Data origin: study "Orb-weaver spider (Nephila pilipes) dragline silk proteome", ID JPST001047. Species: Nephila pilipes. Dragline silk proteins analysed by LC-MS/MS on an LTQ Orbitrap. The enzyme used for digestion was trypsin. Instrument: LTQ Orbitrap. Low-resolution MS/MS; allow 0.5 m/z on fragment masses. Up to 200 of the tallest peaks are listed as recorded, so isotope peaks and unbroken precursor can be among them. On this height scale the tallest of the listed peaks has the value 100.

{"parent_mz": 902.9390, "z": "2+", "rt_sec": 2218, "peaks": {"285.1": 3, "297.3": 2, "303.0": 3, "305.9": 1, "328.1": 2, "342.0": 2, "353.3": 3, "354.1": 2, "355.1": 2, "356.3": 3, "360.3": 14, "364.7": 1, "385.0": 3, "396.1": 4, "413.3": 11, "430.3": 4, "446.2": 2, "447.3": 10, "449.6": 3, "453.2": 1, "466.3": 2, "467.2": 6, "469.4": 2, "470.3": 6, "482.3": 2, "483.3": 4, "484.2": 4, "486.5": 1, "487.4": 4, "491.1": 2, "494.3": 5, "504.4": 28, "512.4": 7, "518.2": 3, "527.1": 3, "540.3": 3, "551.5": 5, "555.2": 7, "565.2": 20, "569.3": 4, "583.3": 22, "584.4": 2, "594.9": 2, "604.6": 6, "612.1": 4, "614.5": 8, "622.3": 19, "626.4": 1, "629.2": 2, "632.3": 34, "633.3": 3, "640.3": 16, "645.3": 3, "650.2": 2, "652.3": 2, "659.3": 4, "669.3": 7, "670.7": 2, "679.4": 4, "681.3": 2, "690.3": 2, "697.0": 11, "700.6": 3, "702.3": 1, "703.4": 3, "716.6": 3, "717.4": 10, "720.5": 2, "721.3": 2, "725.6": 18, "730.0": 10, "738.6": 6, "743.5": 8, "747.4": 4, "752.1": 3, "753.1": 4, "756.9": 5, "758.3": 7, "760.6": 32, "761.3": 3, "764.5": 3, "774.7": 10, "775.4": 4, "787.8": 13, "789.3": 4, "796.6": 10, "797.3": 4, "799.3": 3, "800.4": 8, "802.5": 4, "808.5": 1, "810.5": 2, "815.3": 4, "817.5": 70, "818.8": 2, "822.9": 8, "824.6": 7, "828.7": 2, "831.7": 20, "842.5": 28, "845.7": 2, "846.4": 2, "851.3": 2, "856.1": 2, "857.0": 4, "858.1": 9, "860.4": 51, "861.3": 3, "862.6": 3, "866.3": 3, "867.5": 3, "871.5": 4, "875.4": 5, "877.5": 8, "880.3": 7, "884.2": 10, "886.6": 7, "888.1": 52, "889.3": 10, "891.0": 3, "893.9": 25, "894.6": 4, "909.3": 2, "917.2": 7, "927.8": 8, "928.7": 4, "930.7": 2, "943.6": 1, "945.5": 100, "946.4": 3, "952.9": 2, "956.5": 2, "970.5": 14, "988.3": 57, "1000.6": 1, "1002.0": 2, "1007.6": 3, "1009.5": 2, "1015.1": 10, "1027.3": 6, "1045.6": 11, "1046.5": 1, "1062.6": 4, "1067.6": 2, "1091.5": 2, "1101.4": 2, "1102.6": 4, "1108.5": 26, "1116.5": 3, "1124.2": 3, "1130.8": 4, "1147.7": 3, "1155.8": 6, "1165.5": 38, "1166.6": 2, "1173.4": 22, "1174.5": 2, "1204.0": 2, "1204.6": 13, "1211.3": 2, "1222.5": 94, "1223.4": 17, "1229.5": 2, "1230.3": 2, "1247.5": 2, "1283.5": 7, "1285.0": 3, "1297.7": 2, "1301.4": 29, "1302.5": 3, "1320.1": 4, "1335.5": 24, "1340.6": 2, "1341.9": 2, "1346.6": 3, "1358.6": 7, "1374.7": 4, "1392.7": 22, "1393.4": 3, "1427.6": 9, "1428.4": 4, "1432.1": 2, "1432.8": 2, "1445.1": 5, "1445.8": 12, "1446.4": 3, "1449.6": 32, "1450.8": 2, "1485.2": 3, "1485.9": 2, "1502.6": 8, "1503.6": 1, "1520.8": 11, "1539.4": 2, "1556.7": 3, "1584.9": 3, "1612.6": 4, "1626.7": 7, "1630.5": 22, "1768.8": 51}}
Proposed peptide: AAAAAGGLGGYGAGQQGSGQR [0.99]
Formula: C73H117N27O27; Calculated mass: 1803.8612 Da; Matched intensity: 63%; Cleavages seen: 16 of 20; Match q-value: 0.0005; Observed mass: 1803.863 Da; Specificity: one end was not made by the enzyme; Order taken from the database: G19-R21
Peak identities:
| m/z | ion |
|---|---|
| 356.3 | b5 |
| 360.3 | y3 |
| 413.3 | b6 |
| 447.3 | y4 |
| 470.3 | b7 |
| 504.4 | y5 |
| 565.2 | b8-H2O |
| 583.3 | b8 |
| 584.4 | b8 M+1 |
| 622.3 | b9-H2O |
| 632.3 | y6 |
| 633.3 | y6 M+1 |
| 640.3 | b9 |
| 697.0 | y15^2 |
| 725.6 | y16^2 |
| 760.6 | y7 |
| 796.6 | y18^2 |
| 799.3 | y8-H2O |
| 800.4 | y8-NH3 |
| 817.5 | y8 |
| 842.5 | b11-H2O |
| 860.4 | b11 |
| 861.3 | b11 M+1 |
| 888.1 | y9 |
| 893.9 | precursor-H2O^2 |
| 945.5 | y10 |
| 946.4 | y10 M+1 |
| 970.5 | b13-H2O |
| 988.3 | b13 |
| 1045.6 | b14 |
| 1046.5 | b14 M+1 |
| 1108.5 | y11 |
| 1165.5 | y12 |
| 1166.6 | y12 M+1 |
| 1173.4 | b15 |
| 1174.5 | b15 M+1 |
| 1204.6 | y13-H2O |
| 1222.5 | y13 |
| 1223.4 | y13 M+1 |
| 1283.5 | b16-H2O |
| 1301.4 | b16 |
| 1302.5 | b16 M+1 |
| 1335.5 | y14 |
| 1358.6 | b17 |
| 1392.7 | y15 |
| 1427.6 | b18-H2O |
| 1428.4 | b18-H2O M+1 |
| 1445.8 | b18 |
| 1449.6 | y16 |
| 1450.8 | y16 M+1 |
| 1520.8 | y17 |
| 1612.6 | b20-H2O |